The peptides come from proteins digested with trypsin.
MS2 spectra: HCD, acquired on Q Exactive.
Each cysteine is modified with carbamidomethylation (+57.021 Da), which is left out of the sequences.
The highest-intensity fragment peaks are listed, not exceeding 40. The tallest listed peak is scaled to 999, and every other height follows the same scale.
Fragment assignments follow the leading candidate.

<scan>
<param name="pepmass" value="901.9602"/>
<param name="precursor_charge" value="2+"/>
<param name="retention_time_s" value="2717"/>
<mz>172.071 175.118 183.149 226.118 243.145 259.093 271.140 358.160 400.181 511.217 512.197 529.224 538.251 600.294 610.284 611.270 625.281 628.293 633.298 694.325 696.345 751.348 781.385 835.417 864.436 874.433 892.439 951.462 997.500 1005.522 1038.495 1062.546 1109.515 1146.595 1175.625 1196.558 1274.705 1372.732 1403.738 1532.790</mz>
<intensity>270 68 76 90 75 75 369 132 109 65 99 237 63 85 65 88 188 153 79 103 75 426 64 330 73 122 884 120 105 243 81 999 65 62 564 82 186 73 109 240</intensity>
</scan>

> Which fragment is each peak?
172.071 b2 | 243.145 a3 | 259.093 internal-EE | 271.140 b3 | 358.160 internal-VEE | 400.181 b4 | 511.217 b5-H2O | 512.197 b5-NH3 | 529.224 b5 | 538.251 y4 | 600.294 a6 | 610.284 b6-H2O | 611.270 b6-NH3 | 625.281 y5 | 628.293 b6 | 835.417 y7 | 874.433 y8-H2O | 892.439 y8 | 1005.522 y9 | 1062.546 y10 | 1175.625 y11 | 1274.705 y12 | 1403.738 y13 | 1532.790 y14

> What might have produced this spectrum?
NGVEEVLGLGPLSDFEK (confidence 0.99)

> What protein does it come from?
Malate dehydrogenase (LOC104212592, A0A1U7VD24, Nicotiana sylvestris), residues 301 to 317 (shared; other genes: 3).